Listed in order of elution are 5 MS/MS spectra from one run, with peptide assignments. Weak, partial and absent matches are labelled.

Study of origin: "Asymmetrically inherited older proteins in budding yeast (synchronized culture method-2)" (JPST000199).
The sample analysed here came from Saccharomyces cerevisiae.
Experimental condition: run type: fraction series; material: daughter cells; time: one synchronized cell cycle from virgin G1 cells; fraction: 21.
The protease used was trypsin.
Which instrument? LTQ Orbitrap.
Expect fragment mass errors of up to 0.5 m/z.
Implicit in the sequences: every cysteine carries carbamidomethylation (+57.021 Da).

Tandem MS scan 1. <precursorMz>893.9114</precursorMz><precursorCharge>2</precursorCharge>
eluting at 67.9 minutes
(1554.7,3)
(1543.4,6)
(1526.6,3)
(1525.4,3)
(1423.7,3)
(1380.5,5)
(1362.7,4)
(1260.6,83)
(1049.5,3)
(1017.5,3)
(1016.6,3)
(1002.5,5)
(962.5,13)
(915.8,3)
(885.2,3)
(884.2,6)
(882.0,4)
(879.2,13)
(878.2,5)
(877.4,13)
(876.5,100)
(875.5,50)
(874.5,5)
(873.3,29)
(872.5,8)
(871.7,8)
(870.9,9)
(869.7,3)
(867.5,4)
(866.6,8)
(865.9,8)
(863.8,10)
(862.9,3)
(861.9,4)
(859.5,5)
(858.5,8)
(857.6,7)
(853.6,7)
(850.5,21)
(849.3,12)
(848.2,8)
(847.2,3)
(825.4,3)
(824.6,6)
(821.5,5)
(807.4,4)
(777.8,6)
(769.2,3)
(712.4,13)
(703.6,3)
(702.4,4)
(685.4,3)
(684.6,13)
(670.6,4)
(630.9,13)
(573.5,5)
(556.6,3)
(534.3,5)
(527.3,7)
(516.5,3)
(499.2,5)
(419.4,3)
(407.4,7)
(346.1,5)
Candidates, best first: {"MTMYPNSPANSSVYPK": 0.98}
Modifications: none; Calculated monoisotopic mass: 1785.8066 Da; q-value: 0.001; Precursor neutral mass: 1785.808 Da; Residues the ladder does not order: M1-T2, P5-N6, P8-V13, Y14-K16
Labelled peaks: 346.1 -> b3-H2O; 407.4 -> y3; 499.2 -> a4; 527.3 -> b4; 630.9 -> y12(2+); 712.4 -> y13(2+); 807.4 -> b7-H2O; 962.5 -> y9; 1049.5 -> y10; 1260.6 -> y12; 1362.7 -> b13-H2O; 1380.5 -> b13; 1423.7 -> y13; 1526.6 -> b14-NH3; 1554.7 -> y14

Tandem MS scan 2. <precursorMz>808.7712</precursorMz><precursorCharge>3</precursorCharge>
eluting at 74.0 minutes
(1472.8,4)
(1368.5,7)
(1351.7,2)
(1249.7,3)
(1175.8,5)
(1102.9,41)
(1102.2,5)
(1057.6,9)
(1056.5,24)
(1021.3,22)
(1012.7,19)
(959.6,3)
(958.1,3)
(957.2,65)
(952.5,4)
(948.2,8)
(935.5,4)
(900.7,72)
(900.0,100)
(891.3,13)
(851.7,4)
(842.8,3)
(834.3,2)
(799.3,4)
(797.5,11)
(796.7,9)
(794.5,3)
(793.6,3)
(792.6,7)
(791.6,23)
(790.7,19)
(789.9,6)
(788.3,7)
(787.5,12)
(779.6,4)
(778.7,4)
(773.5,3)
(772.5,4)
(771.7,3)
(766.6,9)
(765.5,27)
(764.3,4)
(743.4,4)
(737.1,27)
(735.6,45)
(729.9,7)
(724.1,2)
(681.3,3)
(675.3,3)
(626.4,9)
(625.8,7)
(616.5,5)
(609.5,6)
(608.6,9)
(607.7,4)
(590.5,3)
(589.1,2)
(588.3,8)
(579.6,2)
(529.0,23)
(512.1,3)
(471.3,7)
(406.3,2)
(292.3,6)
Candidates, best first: unidentified
Precursor neutral mass: 2423.292 Da

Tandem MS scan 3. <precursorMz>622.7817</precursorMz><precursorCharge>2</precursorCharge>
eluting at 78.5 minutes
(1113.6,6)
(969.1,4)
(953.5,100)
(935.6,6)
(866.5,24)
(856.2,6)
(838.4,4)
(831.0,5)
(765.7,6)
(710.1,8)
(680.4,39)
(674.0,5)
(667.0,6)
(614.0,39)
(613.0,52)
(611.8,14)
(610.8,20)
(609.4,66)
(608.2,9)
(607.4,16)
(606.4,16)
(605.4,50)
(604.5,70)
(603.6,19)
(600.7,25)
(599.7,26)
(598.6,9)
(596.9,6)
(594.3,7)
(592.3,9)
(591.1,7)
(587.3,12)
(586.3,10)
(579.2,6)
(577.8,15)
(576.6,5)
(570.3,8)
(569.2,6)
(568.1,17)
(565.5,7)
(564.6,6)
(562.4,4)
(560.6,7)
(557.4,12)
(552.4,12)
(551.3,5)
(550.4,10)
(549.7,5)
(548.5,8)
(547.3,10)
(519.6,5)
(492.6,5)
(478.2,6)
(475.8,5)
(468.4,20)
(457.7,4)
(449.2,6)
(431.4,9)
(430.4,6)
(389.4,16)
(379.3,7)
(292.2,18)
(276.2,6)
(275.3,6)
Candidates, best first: {"MCSWAGYITR": 0.99}
Modifications: only the fixed ones; Calculated monoisotopic mass: 1243.5478 Da; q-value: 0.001; Precursor neutral mass: 1243.549 Da; Residues the ladder does not order: T9-R10
Labelled peaks: 276.2 -> y2; 292.2 -> b2; 379.3 -> b3; 389.4 -> y3; 468.4 -> y8-H2O(2+); 547.3 -> b4-H2O; 552.4 -> y4; 557.4 -> y9(2+); 609.4 -> y5; 680.4 -> y6; 838.4 -> b7-H2O; 856.2 -> b7; 866.5 -> y7; 935.6 -> y8-H2O; 953.5 -> y8; 1113.6 -> y9

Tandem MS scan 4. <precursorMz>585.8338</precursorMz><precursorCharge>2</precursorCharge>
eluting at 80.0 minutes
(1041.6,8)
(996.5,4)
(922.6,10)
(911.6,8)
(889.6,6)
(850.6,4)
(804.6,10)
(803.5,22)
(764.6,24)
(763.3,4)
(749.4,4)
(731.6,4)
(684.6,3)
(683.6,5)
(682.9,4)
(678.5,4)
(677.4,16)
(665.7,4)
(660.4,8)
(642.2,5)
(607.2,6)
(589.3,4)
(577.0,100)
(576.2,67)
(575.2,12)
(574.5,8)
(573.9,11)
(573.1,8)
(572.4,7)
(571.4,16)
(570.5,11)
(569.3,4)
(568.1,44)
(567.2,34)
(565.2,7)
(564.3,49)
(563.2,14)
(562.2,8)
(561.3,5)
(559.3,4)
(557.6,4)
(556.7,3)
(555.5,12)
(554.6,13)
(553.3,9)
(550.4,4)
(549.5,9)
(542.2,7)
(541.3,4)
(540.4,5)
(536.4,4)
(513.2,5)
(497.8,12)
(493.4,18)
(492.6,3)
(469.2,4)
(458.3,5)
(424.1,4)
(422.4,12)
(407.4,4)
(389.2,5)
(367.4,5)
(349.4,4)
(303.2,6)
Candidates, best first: no confident match
Precursor neutral mass: 1169.653 Da

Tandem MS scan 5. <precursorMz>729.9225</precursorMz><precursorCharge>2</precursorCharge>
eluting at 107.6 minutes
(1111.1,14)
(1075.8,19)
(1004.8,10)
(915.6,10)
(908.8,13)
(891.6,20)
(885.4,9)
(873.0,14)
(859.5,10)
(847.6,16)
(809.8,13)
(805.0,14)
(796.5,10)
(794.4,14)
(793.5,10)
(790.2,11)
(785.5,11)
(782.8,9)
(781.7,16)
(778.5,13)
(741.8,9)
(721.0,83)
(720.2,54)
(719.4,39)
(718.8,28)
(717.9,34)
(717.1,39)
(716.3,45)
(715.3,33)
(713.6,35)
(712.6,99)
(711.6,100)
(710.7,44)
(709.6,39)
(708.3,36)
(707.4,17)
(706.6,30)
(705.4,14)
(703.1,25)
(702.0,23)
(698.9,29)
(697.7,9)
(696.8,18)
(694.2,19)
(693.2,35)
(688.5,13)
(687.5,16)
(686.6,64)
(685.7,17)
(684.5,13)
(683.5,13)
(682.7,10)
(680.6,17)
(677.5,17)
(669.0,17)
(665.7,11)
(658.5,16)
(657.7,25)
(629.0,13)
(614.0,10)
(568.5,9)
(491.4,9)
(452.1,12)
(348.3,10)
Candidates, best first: {"QAAIALLTMVVNSK": 0.90}
Modifications: none; Calculated monoisotopic mass: 1457.8276 Da; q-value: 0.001; Precursor neutral mass: 1457.830 Da; Residues the ladder does not order: Q1-I4, M9-V11, N12-K14
Labelled peaks: 348.3 -> y3; 568.5 -> b6; 677.5 -> y6; 721.0 -> p-H2O(2+); 778.5 -> y7; 891.6 -> y8; 1004.8 -> y9; 1075.8 -> y10